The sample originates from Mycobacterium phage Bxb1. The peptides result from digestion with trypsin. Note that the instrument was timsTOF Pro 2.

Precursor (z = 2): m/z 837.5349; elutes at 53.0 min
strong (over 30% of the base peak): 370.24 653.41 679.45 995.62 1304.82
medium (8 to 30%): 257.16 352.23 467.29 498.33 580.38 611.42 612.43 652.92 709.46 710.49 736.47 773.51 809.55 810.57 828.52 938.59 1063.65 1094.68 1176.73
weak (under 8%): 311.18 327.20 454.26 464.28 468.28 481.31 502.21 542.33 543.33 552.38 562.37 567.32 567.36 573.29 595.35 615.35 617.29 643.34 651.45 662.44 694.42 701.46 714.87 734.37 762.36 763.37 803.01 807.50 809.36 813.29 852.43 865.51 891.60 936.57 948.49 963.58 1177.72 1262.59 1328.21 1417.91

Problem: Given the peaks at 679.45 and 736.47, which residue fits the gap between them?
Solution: The two peaks differ by 57.02; this matches glycine (G), residue mass 57.02.

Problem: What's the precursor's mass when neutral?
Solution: The m/z less the proton mass (1.00728), all multiplied by 2, is 1673.055 Da.

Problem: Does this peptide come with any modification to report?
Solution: No, nothing to report.

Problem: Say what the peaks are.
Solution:
370.24 → b4
995.62 → y9
1304.82 → y12
679.45 → b7
653.41 → y12(2+) iso1
580.38 → b6
710.49 → y6
498.33 → y4
352.23 → b4-H2O
652.92 → y12(2+)
257.16 → b3
467.29 → b5
1094.68 → y10
809.55 → y7
709.46 → y13(2+)
1176.73 → b12
611.42 → y5
736.47 → b8
1063.65 → b11
773.51 → y14(2+)
938.59 → y8
828.52 → precursor-H2O(2+)
651.45 → a7
865.51 → b9
1417.91 → y13
552.38 → a6
562.37 → b6-H2O
595.35 → int. PIVGEV
481.31 → y4-NH3

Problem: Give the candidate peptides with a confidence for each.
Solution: AGKLPIVGEVVLPILR (confident)